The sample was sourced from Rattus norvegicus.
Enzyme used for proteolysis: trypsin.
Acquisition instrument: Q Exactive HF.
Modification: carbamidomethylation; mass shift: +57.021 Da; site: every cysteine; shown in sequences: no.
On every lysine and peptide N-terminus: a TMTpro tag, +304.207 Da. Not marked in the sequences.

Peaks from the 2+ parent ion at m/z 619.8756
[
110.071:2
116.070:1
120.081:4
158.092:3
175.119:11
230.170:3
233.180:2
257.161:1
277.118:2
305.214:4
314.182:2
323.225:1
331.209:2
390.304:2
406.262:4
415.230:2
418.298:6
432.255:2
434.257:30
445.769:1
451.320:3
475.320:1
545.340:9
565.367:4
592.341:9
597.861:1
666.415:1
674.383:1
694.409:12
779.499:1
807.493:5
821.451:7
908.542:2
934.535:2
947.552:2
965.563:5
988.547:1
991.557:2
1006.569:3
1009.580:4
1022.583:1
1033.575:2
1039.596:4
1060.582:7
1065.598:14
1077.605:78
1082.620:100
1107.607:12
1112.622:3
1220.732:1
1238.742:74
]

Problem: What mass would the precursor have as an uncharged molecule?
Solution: Subtract 1.00728 from the m/z and multiply the result by 2: 1237.737 Da.

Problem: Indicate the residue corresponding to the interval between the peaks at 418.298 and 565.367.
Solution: That is a gap of 147.069, so it matches phenylalanine (F) (residue mass 147.068).

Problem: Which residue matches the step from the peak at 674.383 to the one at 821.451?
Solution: The spacing comes out at 147.068. That corresponds to phenylalanine (F), residue mass 147.068.

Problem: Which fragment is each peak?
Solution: 175.119 -> y1, 331.209 -> y3, 432.255 -> y4, 545.340 -> y5, 674.383 -> y6, 821.451 -> y7, 418.298 -> b1, 565.367 -> b2, 694.409 -> b3, 807.493 -> b4, 908.542 -> b5, 965.563 -> b6, 158.092 -> y1-NH3, 257.161 -> y2-NH3, 314.182 -> y3-NH3, 415.230 -> y4-NH3, 947.552 -> b6-H2O, 390.304 -> a1, 666.415 -> a3, 779.499 -> a4, 1238.742 -> p, 120.081 -> F immonium, 305.214 -> whole tag

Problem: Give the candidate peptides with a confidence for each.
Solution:
  LFELTGVR | 0.99

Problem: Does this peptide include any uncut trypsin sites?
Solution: The peptide contains none.